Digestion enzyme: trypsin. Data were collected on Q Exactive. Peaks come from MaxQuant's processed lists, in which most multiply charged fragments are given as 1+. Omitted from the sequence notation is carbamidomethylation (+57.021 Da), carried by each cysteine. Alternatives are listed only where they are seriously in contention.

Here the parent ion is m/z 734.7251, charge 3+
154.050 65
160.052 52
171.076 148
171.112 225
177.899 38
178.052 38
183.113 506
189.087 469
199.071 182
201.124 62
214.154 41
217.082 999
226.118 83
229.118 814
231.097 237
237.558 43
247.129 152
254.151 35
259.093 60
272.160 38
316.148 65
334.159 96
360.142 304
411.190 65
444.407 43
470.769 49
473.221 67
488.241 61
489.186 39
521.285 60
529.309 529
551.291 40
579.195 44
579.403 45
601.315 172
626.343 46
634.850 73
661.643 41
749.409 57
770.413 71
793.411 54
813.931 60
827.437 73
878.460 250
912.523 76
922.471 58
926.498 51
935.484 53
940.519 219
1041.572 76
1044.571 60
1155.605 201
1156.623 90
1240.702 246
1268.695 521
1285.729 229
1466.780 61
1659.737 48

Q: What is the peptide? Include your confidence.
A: GLTTRPGSGLTNIKTEEISEV (99%)

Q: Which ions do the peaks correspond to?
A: b2 at 171.11; int IS-H2O at 183.11; int SE-CO at 189.09; int SE-H2O at 199.07; int IS at 201.12; int SE at 217.08; y2-H2O at 229.12; int TE at 231.10; y2 at 247.13; b3-H2O at 254.15; int EE at 259.09; b3 at 272.16; y3-H2O at 316.15; y3 at 334.16; int TEE at 360.14; b10 2+ at 470.77; int TEEI at 473.22; b11 2+ at 521.29; b5 at 529.31; b13-NH3 2+ at 626.34; b13 2+ at 634.85; b8 at 770.41; b9 at 827.44; b17 2+ at 878.46; a10 at 912.52; b18-NH3 2+ at 926.50; b10 at 940.52; b11 at 1041.57; b12 at 1155.61; a13 at 1240.70; b13 at 1268.70